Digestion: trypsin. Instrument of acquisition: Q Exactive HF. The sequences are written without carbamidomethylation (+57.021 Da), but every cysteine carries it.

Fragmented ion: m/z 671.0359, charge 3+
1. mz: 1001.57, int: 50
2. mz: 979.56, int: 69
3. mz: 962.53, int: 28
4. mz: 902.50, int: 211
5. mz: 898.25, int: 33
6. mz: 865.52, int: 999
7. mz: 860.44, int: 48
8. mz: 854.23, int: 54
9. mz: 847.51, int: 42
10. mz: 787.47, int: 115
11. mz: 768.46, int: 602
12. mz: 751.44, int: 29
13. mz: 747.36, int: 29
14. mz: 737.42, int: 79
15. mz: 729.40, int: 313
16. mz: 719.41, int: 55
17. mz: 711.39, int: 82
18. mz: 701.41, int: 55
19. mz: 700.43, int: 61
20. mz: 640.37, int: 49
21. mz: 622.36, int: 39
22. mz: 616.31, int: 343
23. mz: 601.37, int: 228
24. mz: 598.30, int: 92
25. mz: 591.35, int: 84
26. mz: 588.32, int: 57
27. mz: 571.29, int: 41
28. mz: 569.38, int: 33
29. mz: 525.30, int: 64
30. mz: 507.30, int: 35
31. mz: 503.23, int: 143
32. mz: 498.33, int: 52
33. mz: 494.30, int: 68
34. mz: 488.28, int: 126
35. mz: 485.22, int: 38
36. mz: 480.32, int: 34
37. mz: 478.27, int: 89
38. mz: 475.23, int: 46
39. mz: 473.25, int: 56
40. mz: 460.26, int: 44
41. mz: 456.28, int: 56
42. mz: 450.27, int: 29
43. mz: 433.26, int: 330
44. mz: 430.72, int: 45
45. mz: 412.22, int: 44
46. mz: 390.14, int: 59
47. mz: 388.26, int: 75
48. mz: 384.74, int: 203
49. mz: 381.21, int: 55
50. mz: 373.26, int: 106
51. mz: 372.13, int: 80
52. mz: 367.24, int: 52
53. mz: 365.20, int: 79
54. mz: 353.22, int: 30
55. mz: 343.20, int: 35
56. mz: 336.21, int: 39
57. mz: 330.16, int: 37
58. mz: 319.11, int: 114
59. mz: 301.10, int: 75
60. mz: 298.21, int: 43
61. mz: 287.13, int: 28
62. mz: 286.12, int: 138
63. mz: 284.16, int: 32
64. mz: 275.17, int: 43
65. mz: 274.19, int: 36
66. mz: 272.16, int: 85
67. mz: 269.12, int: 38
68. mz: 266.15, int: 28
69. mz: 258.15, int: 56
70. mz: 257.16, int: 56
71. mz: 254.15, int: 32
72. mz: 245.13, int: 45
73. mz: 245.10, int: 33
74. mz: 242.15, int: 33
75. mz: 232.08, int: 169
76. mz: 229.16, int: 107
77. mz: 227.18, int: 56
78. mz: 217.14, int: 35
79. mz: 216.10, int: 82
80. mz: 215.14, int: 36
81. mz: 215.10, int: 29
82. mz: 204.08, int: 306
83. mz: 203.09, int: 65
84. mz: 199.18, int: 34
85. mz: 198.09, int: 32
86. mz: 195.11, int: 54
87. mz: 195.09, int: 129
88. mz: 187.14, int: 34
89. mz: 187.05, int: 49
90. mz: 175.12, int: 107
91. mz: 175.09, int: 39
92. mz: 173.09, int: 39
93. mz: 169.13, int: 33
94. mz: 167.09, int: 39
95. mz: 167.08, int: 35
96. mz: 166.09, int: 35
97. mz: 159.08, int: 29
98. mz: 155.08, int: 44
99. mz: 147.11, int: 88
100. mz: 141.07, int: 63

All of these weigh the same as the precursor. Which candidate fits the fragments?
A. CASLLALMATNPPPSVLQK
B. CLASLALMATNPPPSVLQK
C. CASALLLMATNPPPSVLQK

C, peptide CASALLLMATNPPPSVLQK. Per candidate, the matched b and y ions number 14 for A, 12 for B and 16 for C.

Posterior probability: 0.99
Peak assignments: 141.07: AS-H2O internal, 147.11: y1, 155.08: AT-H2O internal, 159.08: AS internal, 173.09: AT internal, 175.09: MA-CO internal, 195.11: PP internal, 198.09: TN-H2O internal, 199.18: LL-CO internal, 203.09: MA internal, 204.08: a2, 216.10: TN internal, 217.14: LM-CO internal, 227.18: LL internal, 232.08: b2, 242.15: LQ internal, 245.13: LM internal, 254.15: SAL-H2O internal, 257.16: y2-H2O, 258.15: y2-NH3, 266.15: PSV-H2O internal, 272.16: SAL internal, 275.17: y2, 284.16: PSV internal, 298.21: ALL internal, 301.10: b3-H2O, 319.11: b3, 336.21: y6 2+, 343.20: ASAL internal, 372.13: b4-H2O, 381.21: PPSV internal, 384.74: y7 2+, 388.26: y3, 390.14: b4, 433.26: y8 2+, 475.23: a5, 478.27: PPPSV internal, 485.22: b5-H2O, 494.30: PPSVL internal, 503.23: b5, 525.30: PSVLQ internal, 588.32: a6, 591.35: PPPSVL internal, 598.30: b6-H2O, 616.31: b6, 701.41: a7, 711.39: b7-H2O, 729.40: b7, 751.44: y7-NH3, 768.46: y7, 847.51: y8-H2O, 860.44: b8, 865.52: y8, 962.53: y9-NH3, 979.56: y9